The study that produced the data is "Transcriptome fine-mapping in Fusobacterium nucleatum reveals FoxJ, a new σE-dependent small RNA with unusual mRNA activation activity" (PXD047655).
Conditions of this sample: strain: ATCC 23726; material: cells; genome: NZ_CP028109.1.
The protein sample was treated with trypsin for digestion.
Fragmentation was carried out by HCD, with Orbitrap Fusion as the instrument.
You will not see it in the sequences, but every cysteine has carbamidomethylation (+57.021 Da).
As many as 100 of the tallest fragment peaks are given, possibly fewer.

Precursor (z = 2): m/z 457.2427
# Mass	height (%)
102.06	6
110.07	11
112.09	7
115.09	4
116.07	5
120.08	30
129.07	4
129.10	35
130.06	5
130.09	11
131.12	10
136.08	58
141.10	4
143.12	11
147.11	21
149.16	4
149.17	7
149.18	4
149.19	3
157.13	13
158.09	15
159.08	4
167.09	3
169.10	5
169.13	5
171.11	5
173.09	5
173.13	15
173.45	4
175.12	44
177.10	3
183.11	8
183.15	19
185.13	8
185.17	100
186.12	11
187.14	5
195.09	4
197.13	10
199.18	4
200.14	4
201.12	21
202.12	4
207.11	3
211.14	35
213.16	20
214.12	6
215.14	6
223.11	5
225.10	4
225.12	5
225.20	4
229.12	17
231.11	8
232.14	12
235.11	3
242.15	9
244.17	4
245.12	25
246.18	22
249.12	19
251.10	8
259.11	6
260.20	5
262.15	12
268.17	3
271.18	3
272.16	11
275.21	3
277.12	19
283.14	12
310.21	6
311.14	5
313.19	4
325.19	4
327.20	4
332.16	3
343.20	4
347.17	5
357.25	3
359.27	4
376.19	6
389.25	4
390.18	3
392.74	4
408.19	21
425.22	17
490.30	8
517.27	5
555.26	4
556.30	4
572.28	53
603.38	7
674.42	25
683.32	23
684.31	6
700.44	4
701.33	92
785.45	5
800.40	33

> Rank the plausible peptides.
IVEFYSR - 99%

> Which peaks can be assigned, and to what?
102.06 immonium E
112.09 immonium R-NH3
120.08 immonium F
136.08 immonium Y
158.09 y1-NH3
175.12 y1
185.17 a2
201.12 int. VE-CO
213.16 b2
223.11 int. YS-CO
229.12 int. VE
245.12 y2-NH3
249.12 int. EF-CO
251.10 int. YS
259.11 int. EF-H2O
262.15 y2
277.12 int. EF
283.14 int. FY-CO
311.14 int. FY
376.19 int. VEF
408.19 y3-NH3
425.22 y3
555.26 y4-NH3
572.28 y4
683.32 y5-H2O
701.33 y5
800.40 y6

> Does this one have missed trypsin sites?
Missed sites: 0.

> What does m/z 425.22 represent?
It is y3 at m/z 425.22: the last 3 residues (YSR), charge 1+.

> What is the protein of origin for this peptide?
Small ribosomal subunit protein uS4 (rpsD, Q8RE43), residues 189 to 195.

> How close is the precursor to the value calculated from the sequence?
The computed m/z is 457.2425; the error is therefore +0.4 ppm.